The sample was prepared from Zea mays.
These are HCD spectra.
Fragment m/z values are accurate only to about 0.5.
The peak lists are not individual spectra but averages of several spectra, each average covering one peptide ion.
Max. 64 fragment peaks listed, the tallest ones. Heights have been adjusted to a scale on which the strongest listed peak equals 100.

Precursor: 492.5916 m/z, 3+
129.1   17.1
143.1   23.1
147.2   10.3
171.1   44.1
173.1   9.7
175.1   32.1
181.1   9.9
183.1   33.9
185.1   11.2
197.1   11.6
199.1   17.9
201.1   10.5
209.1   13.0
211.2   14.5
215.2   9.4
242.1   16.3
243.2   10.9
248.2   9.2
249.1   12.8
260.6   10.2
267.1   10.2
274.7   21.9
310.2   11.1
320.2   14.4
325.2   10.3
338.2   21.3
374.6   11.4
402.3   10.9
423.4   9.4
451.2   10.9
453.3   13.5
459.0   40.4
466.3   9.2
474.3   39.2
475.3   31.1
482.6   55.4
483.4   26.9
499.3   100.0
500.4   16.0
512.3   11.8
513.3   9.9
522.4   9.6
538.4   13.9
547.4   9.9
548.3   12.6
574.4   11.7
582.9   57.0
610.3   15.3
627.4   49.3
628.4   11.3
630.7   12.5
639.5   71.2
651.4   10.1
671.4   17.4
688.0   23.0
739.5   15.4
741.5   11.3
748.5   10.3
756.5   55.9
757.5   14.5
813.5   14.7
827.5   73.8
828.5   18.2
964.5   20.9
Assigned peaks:
a2	171.1
y1	175.1
b2-18	181.1
b2	199.1
b6^2	325.2
y3	402.3
y12^3	459.0
y8^2	482.6
y4	499.3
y4+i	500.4
b5	512.3
y9^2	547.4
y10^2	582.9
y5	627.4
y5+i	628.4
y11^2	639.5
b12^2	651.4
y12^2	688.0
y6	756.5
y6+i	757.5
y7	827.5
y7+i	828.5
y8	964.5
Proposed peptide: TPLAEHAEQPNIR (secure, 99%)
Calculated monoisotopic mass: 1474.7528 Da | Intensity explained: 56% | Stretches of unproven order: N11-I12